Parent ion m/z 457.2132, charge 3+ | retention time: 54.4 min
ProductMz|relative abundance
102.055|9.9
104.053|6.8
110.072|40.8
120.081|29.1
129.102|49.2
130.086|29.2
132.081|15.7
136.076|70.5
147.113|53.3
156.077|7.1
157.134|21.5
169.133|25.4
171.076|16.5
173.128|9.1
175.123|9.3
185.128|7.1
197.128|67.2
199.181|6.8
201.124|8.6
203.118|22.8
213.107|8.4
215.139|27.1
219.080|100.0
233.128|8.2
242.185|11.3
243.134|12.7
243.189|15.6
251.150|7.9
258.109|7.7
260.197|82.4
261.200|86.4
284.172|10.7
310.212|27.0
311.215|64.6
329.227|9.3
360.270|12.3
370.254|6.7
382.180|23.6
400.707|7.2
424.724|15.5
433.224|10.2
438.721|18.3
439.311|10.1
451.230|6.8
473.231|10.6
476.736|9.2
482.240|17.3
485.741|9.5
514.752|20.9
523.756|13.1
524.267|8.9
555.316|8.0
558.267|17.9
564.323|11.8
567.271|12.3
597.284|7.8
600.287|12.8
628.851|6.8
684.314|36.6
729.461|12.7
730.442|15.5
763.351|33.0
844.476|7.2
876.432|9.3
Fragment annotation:
- y2 +PC, 219.080
- b6, 763.351
- b6²⁺, 382.180
- b7 +I, 876.432
- b7²⁺, 438.721
- b8²⁺ +S, 482.240
- b8-H2O²⁺, 473.231
- b9-H2O²⁺, 523.756
- b10-H2O²⁺, 567.271
- a2, 233.128
- int. PDHLH, 600.287
- imm. H, 110.072
- imm. Y, 136.076
Candidate peptides:
#1 YPDHLHISTSPC	fairly confident, 90%
Theoretical neutral mass: 1368.6132 Da
Precursor error: +3.3 ppm
Matched intensity: 27%
Protein's organism: Mus musculus
Neutral mass: 1368.618 Da

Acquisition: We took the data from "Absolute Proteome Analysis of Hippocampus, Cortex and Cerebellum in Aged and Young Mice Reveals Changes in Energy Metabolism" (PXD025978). Taxon: Mus musculus. Recorded for this sample: strain: C57BL/10J; extract: SDS lysate, MED FASP LysC and trypsin digest. The proteins had been digested by trypsin. For these measurements the instrument was Q Exactive HF and fragmentation was done by HCD.